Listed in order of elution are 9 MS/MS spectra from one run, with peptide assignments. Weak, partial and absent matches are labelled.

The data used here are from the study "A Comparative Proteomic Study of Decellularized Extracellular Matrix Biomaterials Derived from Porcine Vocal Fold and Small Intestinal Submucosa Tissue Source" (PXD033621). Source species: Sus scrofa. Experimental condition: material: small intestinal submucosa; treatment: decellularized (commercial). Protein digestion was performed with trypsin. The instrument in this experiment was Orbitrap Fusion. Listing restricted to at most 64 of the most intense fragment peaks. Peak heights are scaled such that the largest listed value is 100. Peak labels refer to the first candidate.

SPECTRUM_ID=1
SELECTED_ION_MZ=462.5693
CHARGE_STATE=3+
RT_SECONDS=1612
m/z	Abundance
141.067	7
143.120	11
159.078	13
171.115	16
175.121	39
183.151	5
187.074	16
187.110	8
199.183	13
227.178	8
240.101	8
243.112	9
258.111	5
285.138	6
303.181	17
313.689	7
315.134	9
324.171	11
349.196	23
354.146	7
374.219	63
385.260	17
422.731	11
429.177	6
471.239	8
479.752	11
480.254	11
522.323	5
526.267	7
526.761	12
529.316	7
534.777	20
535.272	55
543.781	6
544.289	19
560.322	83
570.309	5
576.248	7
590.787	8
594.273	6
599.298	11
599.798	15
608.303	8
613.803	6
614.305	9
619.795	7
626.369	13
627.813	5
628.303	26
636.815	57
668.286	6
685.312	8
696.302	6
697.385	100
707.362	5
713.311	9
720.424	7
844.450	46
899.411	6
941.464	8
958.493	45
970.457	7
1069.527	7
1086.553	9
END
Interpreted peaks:
| m/z | ion |
|---|---|
| 175.121 | y1 +R |
| 303.181 | y2 +Q |
| 374.219 | y3 +A |
| 560.322 | y4 +K[Carboxymethyl] |
| 697.385 | y5 +H |
| 349.196 | y5++ |
| 844.450 | y6 +F |
| 422.731 | y6++ |
| 958.493 | y7 +N |
| 479.752 | y7++ |
| 1086.553 | y8 +Q |
| 543.781 | y8++ |
| 608.303 | y9++ +E |
| 636.815 | y10++ +G |
| 171.115 | b2 +LG |
| 941.464 | y7-NH3 |
| 471.239 | y7-NH3++ |
| 1069.527 | y8-NH3 |
| 535.272 | y8-NH3++ |
| 599.298 | y9-H2O++ |
| 627.813 | y10-H2O++ |
| 628.303 | y10-NH3++ |
| 143.120 | a2 |
| 159.078 | int(GE-CO) |
| 187.074 | int(GE) |
| 240.101 | int(EQ-H2O) |
| 243.112 | int(QN) |
| 258.111 | int(EQ) |
| 285.138 | int(FH) |
| 315.134 | int(GEQ) |
| 324.171 | int(HK[Carboxymethyl]) |
| 429.177 | int(GEQN) |
| 480.254 | y7++ isotope |
| 599.798 | y9-H2O++ isotope |
Possible identities:
1) LGEQNFHK[Carboxymethyl]AQR	75%

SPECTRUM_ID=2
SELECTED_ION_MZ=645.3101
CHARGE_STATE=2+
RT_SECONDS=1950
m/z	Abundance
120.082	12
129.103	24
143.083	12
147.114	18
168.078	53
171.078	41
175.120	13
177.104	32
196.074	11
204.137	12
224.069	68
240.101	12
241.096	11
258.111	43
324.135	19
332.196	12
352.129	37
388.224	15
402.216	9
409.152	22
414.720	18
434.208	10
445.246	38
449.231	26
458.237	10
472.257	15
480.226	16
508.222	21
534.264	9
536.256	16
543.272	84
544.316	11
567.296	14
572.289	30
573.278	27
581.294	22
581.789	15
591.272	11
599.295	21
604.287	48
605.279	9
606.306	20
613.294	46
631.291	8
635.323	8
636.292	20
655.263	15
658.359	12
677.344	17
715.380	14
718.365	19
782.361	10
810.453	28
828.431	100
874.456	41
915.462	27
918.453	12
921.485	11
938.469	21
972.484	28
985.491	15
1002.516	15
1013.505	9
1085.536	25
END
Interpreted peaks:
| m/z | ion |
|---|---|
| 147.114 | y1 +K |
| 204.137 | y2 +G |
| 388.224 | y4 +P[Oxidation]A |
| 445.246 | y5 +G |
| 544.316 | y6 +V |
| 658.359 | y7 +N |
| 715.380 | y8 +G |
| 828.431 | y9 +P[Oxidation] |
| 414.720 | y9++ |
| 915.462 | y10 +S |
| 458.237 | y10++ |
| 972.484 | y11 +G |
| 1085.536 | y12 +P[Oxidation] |
| 543.272 | y12++ |
| 129.103 | y1-H2O |
| 449.231 | y10-H2O++ |
| 534.264 | y12-H2O++ |
| 177.104 | a2 |
| 240.101 | int(P[Oxidation]GS-H2O) |
| 258.111 | int(P[Oxidation]GS) |
| 120.082 | imm(F) |
Possible identities:
1) GFP[Oxidation]GSP[Oxidation]GNVGP[Oxidation]AGK	75%

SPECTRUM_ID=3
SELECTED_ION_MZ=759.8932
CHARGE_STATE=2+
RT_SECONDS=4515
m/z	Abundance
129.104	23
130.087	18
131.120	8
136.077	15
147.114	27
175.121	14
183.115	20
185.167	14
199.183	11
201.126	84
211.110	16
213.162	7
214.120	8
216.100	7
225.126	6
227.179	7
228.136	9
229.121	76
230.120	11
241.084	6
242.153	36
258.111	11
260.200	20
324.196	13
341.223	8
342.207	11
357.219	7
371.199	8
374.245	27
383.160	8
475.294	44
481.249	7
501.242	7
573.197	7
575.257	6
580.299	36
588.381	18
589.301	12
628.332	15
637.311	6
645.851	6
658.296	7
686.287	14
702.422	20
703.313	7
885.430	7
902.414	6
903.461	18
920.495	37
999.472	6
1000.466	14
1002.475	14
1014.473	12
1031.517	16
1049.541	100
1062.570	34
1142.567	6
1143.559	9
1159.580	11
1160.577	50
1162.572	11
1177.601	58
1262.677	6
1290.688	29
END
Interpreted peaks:
| m/z | ion |
|---|---|
| 147.114 | y1 +K |
| 260.200 | y2 +I |
| 374.245 | y3 +N |
| 475.294 | y4 +T |
| 588.381 | y5 +L |
| 702.422 | y6 +N |
| 920.495 | y7 +W[Dioxidation] |
| 1049.541 | y8 +E |
| 1177.601 | y9 +Q |
| 589.301 | y9++ |
| 1290.688 | y10 +I |
| 645.851 | y10++ |
| 229.121 | b2 +EV |
| 342.207 | b3 +I |
| 129.104 | y1-H2O |
| 130.087 | y1-NH3 |
| 357.219 | y3-NH3 |
| 903.461 | y7-NH3 |
| 1159.580 | y9-H2O |
| 1160.577 | y9-NH3 |
| 580.299 | y9-H2O++ |
| 211.110 | b2-H2O |
| 324.196 | b3-H2O |
| 201.126 | a2 |
| 185.167 | int(VI-CO) |
| 213.162 | int(VI) |
| 216.100 | int(TN) |
| 228.136 | int(NL) |
| 242.153 | int(IQ) |
| 258.111 | int(QE) |
| 341.223 | int(VIQ) |
| 371.199 | int(IQE) |
| 575.257 | int(EW[Dioxidation]NL) |
Possible identities:
1) EVIQEW[Dioxidation]NLTNIK	90%
Calculated monoisotopic mass: 1517.7726 Da
Precursor mass error: -0.5 ppm
Share of listed intensity explained: 73%

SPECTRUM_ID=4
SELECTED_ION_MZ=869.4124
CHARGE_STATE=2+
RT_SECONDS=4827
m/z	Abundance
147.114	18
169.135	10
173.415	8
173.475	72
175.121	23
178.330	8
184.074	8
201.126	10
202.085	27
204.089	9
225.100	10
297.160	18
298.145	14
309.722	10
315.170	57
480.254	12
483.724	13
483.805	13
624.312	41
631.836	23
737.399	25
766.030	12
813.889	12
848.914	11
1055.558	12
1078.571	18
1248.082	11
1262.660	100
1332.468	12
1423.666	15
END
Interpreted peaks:
| m/z | ion |
|---|---|
| 147.114 | y1 +K |
| 624.312 | y5 |
| 737.399 | y6 +I |
| 1078.571 | y10 |
| 1262.660 | y12 +PS |
| 631.836 | y12++ |
| 1423.666 | y13 +C[Carboxymethyl] |
| 202.085 | b2 +NS |
| 315.170 | b3 +L |
| 184.074 | b2-H2O |
| 297.160 | b3-H2O |
| 298.145 | b3-NH3 |
| 201.126 | int(SL) |
Possible identities:
1) NSLC[Carboxymethyl]PSGGNIISNLM[Dioxidation]K	35%

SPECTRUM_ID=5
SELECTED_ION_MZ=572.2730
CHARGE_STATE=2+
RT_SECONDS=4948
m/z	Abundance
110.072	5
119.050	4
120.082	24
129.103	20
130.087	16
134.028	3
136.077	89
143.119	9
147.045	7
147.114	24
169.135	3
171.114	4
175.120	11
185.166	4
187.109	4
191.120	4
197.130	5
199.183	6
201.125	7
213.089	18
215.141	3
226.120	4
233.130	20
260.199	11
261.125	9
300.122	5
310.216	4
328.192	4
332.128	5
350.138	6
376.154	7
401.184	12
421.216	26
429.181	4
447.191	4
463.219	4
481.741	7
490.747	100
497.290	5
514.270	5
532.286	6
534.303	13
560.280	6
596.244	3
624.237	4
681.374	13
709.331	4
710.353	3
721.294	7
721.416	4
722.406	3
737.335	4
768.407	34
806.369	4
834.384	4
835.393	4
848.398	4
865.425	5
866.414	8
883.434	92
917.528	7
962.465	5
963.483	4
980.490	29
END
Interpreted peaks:
| m/z | ion |
|---|---|
| 147.114 | y1 +K |
| 260.199 | y2 +L |
| 421.216 | y3 +C[Carboxymethyl] |
| 534.303 | y4 +I |
| 681.374 | y5 +F |
| 768.407 | y6 +S |
| 883.434 | y7 +N[Deamidated] |
| 980.490 | y8 +P |
| 490.747 | y8++ |
| 261.125 | b2 +YP |
| 376.154 | b3 +N[Deamidated] |
| 129.103 | y1-H2O |
| 130.087 | y1-NH3 |
| 865.425 | y7-H2O |
| 866.414 | y7-NH3 |
| 962.465 | y8-H2O |
| 481.741 | y8-H2O++ |
| 233.130 | a2 |
| 213.089 | int(PN[Deamidated]) |
| 300.122 | int(PN[Deamidated]S) |
| 332.128 | int(N[Deamidated]SF-H2O) |
| 350.138 | int(N[Deamidated]SF) |
| 447.191 | int(PN[Deamidated]SF) |
| 560.280 | int(PN[Deamidated]SFI) |
| 721.294 | int(PN[Deamidated]SFIC[Carboxymethyl]) |
| 120.082 | imm(F) |
| 136.077 | imm(Y) |
Possible identities:
1) YPN[Deamidated]SFIC[Carboxymethyl]LK	99%
Calculated monoisotopic mass: 1142.5318 Da
Precursor mass error: -0.3 ppm
Share of listed intensity explained: 77%
Organism: Sus scrofa

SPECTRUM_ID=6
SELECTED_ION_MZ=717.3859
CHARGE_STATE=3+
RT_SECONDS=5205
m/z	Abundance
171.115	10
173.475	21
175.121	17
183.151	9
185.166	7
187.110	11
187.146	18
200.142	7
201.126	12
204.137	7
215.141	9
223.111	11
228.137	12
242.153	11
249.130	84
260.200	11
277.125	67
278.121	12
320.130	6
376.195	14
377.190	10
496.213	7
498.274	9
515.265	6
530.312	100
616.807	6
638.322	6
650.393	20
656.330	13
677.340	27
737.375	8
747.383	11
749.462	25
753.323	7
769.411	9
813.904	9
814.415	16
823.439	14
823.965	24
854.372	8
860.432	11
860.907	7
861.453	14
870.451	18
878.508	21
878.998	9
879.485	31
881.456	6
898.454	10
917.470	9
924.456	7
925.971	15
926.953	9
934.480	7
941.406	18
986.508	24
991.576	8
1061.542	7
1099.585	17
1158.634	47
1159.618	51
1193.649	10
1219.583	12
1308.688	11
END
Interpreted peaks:
| m/z | ion |
|---|---|
| 260.200 | y2 +IK |
| 187.146 | y3++ +I |
| 650.393 | y5 +YN |
| 749.462 | y6 +V |
| 878.508 | y7 +E |
| 1193.649 | y10 +SDL |
| 1308.688 | y11 +D |
| 823.965 | y14++ +PLK |
| 277.125 | b2 +M[Dioxidation]L |
| 376.195 | b3 +V |
| 878.998 | y15-H2O++ |
| 879.485 | y15-NH3++ |
| 249.130 | a2 |
| 377.190 | int(VYN) |
| 656.330 | int(PLKDSD) |
Possible identities:
1) M[Dioxidation]LVQPLKDSDLEVYNIIK	85%
Calculated monoisotopic mass: 2149.1341 Da
Precursor mass error: +0.8 ppm
Share of listed intensity explained: 34%

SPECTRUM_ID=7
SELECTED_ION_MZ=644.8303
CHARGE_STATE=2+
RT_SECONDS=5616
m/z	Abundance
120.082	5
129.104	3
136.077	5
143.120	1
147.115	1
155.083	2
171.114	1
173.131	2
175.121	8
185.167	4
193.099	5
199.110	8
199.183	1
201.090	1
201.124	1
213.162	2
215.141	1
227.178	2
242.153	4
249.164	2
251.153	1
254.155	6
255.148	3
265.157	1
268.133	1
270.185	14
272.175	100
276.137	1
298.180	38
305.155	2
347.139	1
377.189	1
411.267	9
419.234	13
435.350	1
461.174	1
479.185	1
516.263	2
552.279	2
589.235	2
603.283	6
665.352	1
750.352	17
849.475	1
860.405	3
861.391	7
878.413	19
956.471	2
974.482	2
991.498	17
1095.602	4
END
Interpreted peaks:
| m/z | ion |
|---|---|
| 175.121 | y1 +R |
| 272.175 | y2 +P |
| 603.283 | y5 +SED |
| 750.352 | y6 +F |
| 878.413 | y7 +Q |
| 991.498 | y8 +I |
| 199.110 | b2 +[Formyl]-VA |
| 298.180 | b3 +V |
| 411.267 | b4 +I |
| 255.148 | y2-NH3 |
| 860.405 | y7-H2O |
| 861.391 | y7-NH3 |
| 171.114 | a2 |
| 270.185 | a3 |
| 185.167 | int(VI-CO) |
| 213.162 | int(VI) |
| 242.153 | int(IQ) |
| 276.137 | int(QF) |
| 479.185 | int(FSED) |
| 120.082 | imm(F) |
Possible identities:
1) [Formyl]-VAVIQFSEDPR	90%
Calculated monoisotopic mass: 1287.6459 Da
Precursor mass error: +0.1 ppm
Share of listed intensity explained: 79%

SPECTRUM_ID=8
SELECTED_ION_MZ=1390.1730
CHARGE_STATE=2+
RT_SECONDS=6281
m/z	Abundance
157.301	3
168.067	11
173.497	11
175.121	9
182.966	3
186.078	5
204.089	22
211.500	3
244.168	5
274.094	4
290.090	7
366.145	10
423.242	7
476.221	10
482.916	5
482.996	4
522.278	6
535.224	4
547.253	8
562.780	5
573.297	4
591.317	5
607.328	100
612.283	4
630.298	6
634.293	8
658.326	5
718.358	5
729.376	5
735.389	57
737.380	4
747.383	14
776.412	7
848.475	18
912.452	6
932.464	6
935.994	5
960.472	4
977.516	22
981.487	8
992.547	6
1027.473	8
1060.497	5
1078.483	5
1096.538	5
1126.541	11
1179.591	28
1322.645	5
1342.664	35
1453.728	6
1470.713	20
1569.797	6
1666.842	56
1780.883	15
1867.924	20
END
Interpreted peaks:
| m/z | ion |
|---|---|
| 175.121 | y1 +R |
| 423.242 | y3 +TF |
| 607.328 | y5 +PS |
| 735.389 | y6 +Q |
| 848.475 | y7 +I |
| 977.516 | y8 +E |
| 1179.591 | y9 +W[Oxidation] |
| 1342.664 | y10 +Y |
| 1470.713 | y11 +Q |
| 1569.797 | y12 +V |
| 1666.842 | y13 +P |
| 1780.883 | y14 +N |
| 1867.924 | y15 +S |
| 912.452 | b9 |
| 718.358 | y6-NH3 |
| 547.253 | b6-H2O |
| 634.293 | b7-H2O |
| 747.383 | b8-H2O |
| 981.487 | b10-H2O |
Possible identities:
1) ASYSGVSLFSNPVQYW[Oxidation]EIQPSTFR	90%
Calculated monoisotopic mass: 2778.3289 Da
Precursor mass error: +0.9 ppm
Share of listed intensity explained: 66%

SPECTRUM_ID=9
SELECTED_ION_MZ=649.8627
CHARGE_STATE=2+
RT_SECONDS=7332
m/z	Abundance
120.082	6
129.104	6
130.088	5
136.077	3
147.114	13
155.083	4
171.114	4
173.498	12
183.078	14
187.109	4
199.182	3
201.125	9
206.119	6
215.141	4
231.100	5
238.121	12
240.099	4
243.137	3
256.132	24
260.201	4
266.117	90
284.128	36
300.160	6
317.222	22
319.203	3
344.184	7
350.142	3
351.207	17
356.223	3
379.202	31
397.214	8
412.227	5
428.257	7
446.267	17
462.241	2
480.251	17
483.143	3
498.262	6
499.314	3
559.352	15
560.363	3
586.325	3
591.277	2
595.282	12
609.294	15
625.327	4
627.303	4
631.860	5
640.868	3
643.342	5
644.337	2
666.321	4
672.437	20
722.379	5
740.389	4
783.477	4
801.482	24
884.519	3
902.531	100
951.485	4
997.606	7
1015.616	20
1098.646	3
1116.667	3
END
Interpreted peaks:
| m/z | ion |
|---|---|
| 147.114 | y1 +K |
| 260.201 | y2 +L |
| 317.222 | y3 +G |
| 446.267 | y4 +E |
| 559.352 | y5 +L |
| 672.437 | y6 +L |
| 801.482 | y7 +E |
| 902.531 | y8 +T |
| 1015.616 | y9 +L |
| 1116.667 | y10 +T |
| 183.078 | b2 +[Formyl]-GP |
| 284.128 | b3 +T |
| 397.214 | b4 +L |
| 498.262 | b5 +T |
| 627.303 | b6 +E |
| 740.389 | b7 +L |
| 129.104 | y1-H2O |
| 130.088 | y1-NH3 |
| 428.257 | y4-H2O |
| 783.477 | y7-H2O |
| 884.519 | y8-H2O |
| 997.606 | y9-H2O |
| 1098.646 | y10-H2O |
| 266.117 | b3-H2O |
| 379.202 | b4-H2O |
| 480.251 | b5-H2O |
| 609.294 | b6-H2O |
| 722.379 | b7-H2O |
| 155.083 | a2 |
| 256.132 | a3 |
| 640.868 | p-H2O++ |
| 171.114 | int(GL) |
| 215.141 | int(TL) |
| 231.100 | int(TE) |
| 243.137 | int(EL) |
| 300.160 | int(LEG) |
| 344.184 | int(LTE) |
| 356.223 | int(ELL) |
Possible identities:
1) [Formyl]-GPTLTELLEGLK	85%
Calculated monoisotopic mass: 1297.7129 Da
Precursor mass error: -1.6 ppm
Share of listed intensity explained: 81%